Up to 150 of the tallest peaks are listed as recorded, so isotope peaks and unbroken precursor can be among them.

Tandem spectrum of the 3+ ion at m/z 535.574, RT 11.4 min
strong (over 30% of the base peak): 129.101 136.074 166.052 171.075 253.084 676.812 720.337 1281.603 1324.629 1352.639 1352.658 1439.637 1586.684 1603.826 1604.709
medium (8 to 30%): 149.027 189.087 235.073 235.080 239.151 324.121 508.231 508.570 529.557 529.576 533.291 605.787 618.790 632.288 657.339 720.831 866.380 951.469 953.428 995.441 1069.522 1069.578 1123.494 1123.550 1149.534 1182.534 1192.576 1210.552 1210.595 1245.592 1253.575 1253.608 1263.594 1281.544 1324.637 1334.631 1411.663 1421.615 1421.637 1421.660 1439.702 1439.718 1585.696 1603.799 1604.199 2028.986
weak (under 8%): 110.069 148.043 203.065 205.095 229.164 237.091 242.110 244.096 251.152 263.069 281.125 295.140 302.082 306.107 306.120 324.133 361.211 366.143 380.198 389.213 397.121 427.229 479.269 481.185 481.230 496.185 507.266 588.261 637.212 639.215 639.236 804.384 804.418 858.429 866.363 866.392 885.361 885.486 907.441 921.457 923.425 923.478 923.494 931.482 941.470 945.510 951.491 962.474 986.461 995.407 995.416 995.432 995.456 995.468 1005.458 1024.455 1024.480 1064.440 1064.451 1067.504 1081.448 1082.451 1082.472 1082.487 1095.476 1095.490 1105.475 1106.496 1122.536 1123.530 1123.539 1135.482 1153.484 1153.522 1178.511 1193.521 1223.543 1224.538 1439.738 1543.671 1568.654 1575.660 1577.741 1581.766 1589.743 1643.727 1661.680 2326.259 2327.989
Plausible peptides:
  KENERFFGDSAASM(ox) (high, 99%)
Modified residues: oxidation on M14; Calculated monoisotopic mass: 1603.6937 Da; Share of listed intensity explained: 48%; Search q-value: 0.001; From protein: Hypoxia up-regulated protein 1 (HYOU1, Q9Y4L1); Position in protein: 75-88; Precursor neutral mass: 1603.700 Da; Residues whose order the peaks leave open: K1-R5, G8-D9
Ions assigned: {"166.052": "y1", "253.084": "y2", "324.121": "y3", "657.339": "b5", "804.384": "b6", "951.469": "b7", "1123.494": "b9", "1210.552": "b10", "605.787": "b10++", "1281.603": "b11", "1352.639": "b12", "676.812": "b12++", "1439.637": "b13", "720.337": "b13++", "148.043": "y1-H2O", "189.087": "y2-CH4SO", "235.073": "y2-H2O", "306.107": "y3-H2O", "242.110": "b4-H2O++", "1105.475": "b9-H2O", "1106.496": "b9-NH3", "1192.576": "b10-H2O", "1193.521": "b10-NH3", "1263.594": "b11-H2O", "632.288": "b11-H2O++", "1334.631": "b12-H2O", "1421.637": "b13-H2O", "923.478": "a7", "1253.608": "a11", "1324.629": "a12", "1411.663": "a13", "529.576": "precursor-H2O+++", "1604.709": "precursor", "203.065": "internal DS", "205.095": "internal FG", "244.096": "internal EN", "295.140": "internal FF", "720.831": "b13++ iso1"}

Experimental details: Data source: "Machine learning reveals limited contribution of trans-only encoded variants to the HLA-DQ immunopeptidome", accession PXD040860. Taxonomy: Homo sapiens. No digest: the peptides were measured without adding a protease. Analysis was carried out on TripleTOF 5600.